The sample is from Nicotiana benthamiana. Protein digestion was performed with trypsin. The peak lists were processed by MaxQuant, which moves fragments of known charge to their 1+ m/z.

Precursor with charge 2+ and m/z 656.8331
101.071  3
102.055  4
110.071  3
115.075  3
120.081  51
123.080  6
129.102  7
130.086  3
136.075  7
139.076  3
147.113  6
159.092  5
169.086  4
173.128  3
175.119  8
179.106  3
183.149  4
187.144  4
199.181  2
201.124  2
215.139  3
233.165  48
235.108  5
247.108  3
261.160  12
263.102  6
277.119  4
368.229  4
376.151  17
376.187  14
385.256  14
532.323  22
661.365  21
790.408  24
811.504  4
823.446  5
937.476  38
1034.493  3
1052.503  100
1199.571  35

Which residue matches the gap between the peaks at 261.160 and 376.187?
Gap of 115.027 observed, consistent with residue mass 115.027 for aspartate (D).

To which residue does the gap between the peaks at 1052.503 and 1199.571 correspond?
Observed 147.068, residue mass 147.068, matched to phenylalanine (F).

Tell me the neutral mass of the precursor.
The value is 1311.652 Da, the product of (m/z − 1.00728) and 2.

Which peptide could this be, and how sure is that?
{"IFDFEEFPLR": "99%"}

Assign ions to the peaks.
1052.50 is y8; 120.08 is imm F; 233.17 is a2; 937.48 is y7; 1199.57 is y9; 790.41 is y6; 532.32 is y4; 661.37 is y5; 376.19 is b3; 385.26 is y3; 261.16 is b2; 175.12 is y1; 263.10 is int(FD); 235.11 is int(FD-CO); 102.06 is imm E; 277.12 is int(FE); 368.23 is y3-NH3; 1034.49 is y8-H2O